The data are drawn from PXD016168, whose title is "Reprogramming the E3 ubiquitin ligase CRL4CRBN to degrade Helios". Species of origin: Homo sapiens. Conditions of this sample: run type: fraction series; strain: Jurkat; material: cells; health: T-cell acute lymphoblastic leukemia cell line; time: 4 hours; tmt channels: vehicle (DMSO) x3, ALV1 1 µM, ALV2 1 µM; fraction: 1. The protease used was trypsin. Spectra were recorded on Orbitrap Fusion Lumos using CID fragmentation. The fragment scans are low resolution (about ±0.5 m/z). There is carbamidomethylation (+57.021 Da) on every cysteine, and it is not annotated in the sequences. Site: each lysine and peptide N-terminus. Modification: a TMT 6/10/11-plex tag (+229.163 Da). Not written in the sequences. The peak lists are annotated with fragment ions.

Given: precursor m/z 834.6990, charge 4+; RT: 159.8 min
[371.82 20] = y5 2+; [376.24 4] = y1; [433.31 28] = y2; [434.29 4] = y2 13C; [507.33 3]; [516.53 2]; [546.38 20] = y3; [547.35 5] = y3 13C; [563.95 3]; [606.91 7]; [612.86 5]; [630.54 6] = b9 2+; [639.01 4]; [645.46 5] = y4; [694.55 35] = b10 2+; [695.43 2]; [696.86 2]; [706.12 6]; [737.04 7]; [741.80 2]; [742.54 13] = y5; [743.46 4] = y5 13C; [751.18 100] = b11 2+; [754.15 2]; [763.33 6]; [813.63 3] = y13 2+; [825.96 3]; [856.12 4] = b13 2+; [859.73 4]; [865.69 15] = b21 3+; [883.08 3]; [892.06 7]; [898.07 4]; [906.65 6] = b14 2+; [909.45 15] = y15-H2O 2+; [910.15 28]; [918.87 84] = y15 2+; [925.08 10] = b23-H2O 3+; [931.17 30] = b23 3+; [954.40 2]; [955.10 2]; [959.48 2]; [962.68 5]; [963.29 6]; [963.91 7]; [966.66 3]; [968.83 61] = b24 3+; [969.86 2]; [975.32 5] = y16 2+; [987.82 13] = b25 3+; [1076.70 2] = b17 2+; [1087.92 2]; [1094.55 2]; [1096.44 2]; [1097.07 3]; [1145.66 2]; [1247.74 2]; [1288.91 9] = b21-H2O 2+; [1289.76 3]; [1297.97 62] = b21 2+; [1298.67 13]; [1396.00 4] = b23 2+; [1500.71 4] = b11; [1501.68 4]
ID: HFAESETLDQLPLTNPEHFGTPVIGK
Match confidence: confident, 99%
PTMs: only the fixed ones
Elemental formula: C146[13C]8H237N35[15N]2O45
Monoisotopic mass: 3334.7603 Da
Explained intensity: 78%
Species: Homo sapiens
Residues whose order the peaks leave open: H1-D9, P12-L13, N15-E17, H18-T21